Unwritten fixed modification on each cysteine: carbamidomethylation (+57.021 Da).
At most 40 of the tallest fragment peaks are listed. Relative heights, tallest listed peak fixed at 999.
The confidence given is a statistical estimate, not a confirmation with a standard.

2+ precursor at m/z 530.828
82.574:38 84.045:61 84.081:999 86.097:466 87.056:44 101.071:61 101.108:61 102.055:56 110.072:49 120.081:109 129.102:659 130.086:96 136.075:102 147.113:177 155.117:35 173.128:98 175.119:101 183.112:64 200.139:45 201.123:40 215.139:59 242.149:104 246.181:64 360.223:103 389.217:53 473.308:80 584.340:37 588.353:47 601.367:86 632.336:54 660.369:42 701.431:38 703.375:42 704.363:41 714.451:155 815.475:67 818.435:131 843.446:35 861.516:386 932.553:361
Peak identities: y1 147.113, y2 246.181, y3 360.223, y4 473.308, y5 601.367, y6 714.451, y7 861.516, y8 932.553, b2 200.139, b5 588.353, b6 701.431, b7 815.475, y1-H2O 129.102, y1-NH3 130.086, y5-NH3 584.340, b2-NH3 183.112, a1 101.108, internal LQ 242.149, internal FLQ 389.217, immonium Q-NH3 84.045, immonium K-NH3 84.081, immonium L/I 86.097, immonium N 87.056, immonium Q 101.071, immonium F 120.081
Matches:
  KAFLQLNVK	near certain, 99%
Share of listed intensity explained: 83%; Bonds covered: 8 of 8; Protein match: Glucose transport protein (GTP1, Q26579); Protein positions: 224-232; Protein's organism: Schistosoma mansoni; Neutral mass: 1059.641 Da

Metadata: The biological material was derived from Schistosoma mansoni. Sample conditions: material: esophageal fragment of adult worm; time: adult, 45 days after mouse infection. The protease here was trypsin. Mass spectrometer: Q Exactive HF.